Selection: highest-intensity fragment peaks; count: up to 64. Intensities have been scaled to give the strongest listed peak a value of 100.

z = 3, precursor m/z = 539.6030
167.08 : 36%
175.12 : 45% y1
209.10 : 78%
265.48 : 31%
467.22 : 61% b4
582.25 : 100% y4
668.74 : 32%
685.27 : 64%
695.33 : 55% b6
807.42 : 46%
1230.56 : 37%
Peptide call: LTHDVELNLDYER (very likely, 90%)
Molecular formula: C70H109N19O25 | Calculated monoisotopic mass: 1615.7842 Da | Mass error: +1.8 ppm | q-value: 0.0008 | Source protein: Transferrin receptor protein 1 (TFRC, P02786) | Species: Homo sapiens | Neutral mass: 1615.787 Da | Order not shown by the fragments: L1-D4, V5-E6, L7-L9, D10-E12

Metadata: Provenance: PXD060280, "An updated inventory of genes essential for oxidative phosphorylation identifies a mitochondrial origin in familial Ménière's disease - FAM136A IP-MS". Species of origin: Homo sapiens. Peptides were produced with trypsin as the protease. Run on Orbitrap Exploris 480, fragmented with HCD.